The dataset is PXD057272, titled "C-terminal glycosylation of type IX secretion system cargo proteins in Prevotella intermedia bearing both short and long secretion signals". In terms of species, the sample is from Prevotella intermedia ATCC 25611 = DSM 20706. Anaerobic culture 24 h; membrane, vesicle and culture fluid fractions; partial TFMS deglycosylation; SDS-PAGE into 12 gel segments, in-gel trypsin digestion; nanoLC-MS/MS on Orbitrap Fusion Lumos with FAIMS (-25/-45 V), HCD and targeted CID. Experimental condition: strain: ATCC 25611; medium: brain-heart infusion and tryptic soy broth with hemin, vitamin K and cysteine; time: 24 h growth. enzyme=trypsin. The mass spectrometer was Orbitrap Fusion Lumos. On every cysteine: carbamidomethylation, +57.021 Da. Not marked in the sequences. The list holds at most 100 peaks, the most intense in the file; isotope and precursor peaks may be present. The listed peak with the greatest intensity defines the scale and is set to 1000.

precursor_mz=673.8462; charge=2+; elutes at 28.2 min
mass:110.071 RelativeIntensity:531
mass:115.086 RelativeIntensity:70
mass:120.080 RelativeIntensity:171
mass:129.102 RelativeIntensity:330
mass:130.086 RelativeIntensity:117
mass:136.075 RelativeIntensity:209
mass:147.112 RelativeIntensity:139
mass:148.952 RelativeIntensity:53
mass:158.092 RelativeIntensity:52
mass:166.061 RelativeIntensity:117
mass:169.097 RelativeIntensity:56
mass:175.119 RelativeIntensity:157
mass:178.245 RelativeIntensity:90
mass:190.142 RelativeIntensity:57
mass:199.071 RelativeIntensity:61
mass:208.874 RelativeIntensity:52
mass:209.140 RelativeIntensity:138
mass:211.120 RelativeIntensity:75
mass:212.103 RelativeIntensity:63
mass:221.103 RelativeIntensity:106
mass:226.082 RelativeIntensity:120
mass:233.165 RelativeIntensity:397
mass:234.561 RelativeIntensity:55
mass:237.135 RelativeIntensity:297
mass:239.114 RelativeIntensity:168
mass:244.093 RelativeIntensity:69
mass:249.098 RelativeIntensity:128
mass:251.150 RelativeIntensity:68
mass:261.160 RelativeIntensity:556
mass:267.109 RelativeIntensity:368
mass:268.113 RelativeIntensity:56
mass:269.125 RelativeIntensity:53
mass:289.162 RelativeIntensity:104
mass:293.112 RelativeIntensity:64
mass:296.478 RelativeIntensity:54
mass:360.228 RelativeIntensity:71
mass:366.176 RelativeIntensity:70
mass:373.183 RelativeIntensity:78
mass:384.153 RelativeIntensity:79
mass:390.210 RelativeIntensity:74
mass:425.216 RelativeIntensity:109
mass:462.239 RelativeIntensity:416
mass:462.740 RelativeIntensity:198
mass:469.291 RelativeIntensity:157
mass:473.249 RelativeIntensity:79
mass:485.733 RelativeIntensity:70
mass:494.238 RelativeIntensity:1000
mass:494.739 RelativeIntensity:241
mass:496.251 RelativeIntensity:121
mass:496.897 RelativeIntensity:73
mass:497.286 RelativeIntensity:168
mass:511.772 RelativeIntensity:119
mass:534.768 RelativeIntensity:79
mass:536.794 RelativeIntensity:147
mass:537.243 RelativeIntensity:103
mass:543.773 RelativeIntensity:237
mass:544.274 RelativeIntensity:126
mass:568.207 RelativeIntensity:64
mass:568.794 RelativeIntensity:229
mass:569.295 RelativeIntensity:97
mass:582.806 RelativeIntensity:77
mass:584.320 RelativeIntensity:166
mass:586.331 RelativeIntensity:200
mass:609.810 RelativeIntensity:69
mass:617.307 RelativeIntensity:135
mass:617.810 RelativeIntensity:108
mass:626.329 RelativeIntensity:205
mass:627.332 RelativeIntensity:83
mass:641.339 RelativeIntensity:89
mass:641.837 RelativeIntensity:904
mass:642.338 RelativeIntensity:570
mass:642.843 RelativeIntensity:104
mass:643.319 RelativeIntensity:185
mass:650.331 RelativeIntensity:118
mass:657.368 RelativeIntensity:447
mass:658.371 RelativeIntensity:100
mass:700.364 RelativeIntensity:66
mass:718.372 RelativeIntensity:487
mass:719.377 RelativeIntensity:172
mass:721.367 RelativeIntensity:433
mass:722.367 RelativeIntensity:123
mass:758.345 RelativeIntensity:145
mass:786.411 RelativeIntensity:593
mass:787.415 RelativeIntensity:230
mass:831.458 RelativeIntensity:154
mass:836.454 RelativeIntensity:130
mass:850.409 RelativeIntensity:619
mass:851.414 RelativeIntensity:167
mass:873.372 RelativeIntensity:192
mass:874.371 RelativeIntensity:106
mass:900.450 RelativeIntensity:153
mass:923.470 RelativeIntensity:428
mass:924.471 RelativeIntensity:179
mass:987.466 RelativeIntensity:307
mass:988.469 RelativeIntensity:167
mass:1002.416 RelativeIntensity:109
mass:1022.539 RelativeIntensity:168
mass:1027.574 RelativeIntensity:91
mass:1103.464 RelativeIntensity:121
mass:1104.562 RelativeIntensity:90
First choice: LFVHEAIM(+15.99)TGGR
Match confidence: confident, 99%
Mods: oxidation on M8; Molecular formula: C59H95N17O17S; Calculated monoisotopic mass: 1345.6813 Da; Precursor mass error: -2.5 ppm; Source protein: Holliday junction branch migration complex subunit RuvA (ruvA, A0A2M8M817); Taxon: Prevotella intermedia
Ions assigned: 175.119 (y1+ +R) | 289.162 (y3+ +GG) | 390.210 (y4+ +T) | 537.243 (y5+ +M(+15.99)) | 650.331 (y6+ +I) | 721.367 (y7+ +A) | 850.409 (y8+ +E) | 987.466 (y9+ +H) | 494.238 (y9++) | 543.773 (y10++ +V) | 617.307 (y11++ +F) | 261.160 (b2+ +LF) | 360.228 (b3+ +V) | 497.286 (b4+ +H) | 626.329 (b5+ +E) | 158.092 (y1-NH3+) | 373.183 (y4-NH3+) | 473.249 (y5-CH4SO+) | 586.331 (y6-CH4SO+) | 657.368 (y7-CH4SO+) | 786.411 (y8-CH4SO+) | 923.470 (y9-CH4SO+) | 462.239 (y9-CH4SO++) | 1022.539 (y10-CH4SO+) | 511.772 (y10-CH4SO++) | 534.768 (y10-H2O++) | 233.165 (a2+) | 469.291 (a4+) | 366.176 (VHE internal) | 110.071 (H immonium) | 120.080 (F immonium) | 462.740 (y9-CH4SO++ isotope) | 494.739 (y9++ isotope) | 544.274 (y10++ isotope) | 617.810 (y11++ isotope) | 627.332 (b5+ isotope) | 658.371 (y7-CH4SO+ isotope) | 722.367 (y7+ isotope) | 787.415 (y8-CH4SO+ isotope) | 851.414 (y8+ isotope) | 924.471 (y9-CH4SO+ isotope) | 988.469 (y9+ isotope)